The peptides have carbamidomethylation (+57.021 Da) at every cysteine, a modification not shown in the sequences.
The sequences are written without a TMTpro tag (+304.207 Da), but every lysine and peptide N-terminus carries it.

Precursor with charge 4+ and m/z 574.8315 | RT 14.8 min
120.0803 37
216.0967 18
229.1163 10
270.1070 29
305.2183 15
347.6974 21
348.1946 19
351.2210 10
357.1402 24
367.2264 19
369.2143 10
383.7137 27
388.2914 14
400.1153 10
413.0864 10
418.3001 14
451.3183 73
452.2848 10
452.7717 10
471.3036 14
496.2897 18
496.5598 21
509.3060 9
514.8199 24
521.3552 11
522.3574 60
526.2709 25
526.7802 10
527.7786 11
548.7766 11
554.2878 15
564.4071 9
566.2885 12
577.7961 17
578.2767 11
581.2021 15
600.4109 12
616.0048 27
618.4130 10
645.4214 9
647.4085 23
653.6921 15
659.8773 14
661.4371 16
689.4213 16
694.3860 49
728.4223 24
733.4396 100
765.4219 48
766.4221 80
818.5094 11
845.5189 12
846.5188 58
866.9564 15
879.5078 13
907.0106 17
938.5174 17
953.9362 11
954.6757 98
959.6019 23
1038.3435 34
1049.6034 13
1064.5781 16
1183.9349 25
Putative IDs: {"LSLDLLSQMSPGDLAK": "99%"}
Mods: only the fixed ones; Elemental formula: C89[13C]14H176N20[15N]4O31S; Matched intensity: 30%; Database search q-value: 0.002; Species: Homo sapiens; Measured neutral mass: 2295.297 Da; Stretches of unproven order: S2-L3, S7-M9, P11-L14
Peaks accounted for:
270.1070: int(PGD)
357.1402: int(SPGD)
367.2264: y(4)-NH3++
418.3001: b(1)+
451.3183: y(1)+
452.7717: y(6)++
496.2897: y(7)++
522.3574: y(2)+
600.4109: b(3)-H2O+
618.4130: b(3)+
733.4396: b(4)+
846.5188: b(5)+
959.6019: b(6)+

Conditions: The origin of the sample is Homo sapiens. The sample: run type: fraction series; material: spinal cord tissue; extract: high-pH reversed-phase peptide fraction; fraction: 25. Digestion enzyme: trypsin. Tandem mass spectra were obtained on Orbitrap Astral by means of HCD fragmentation.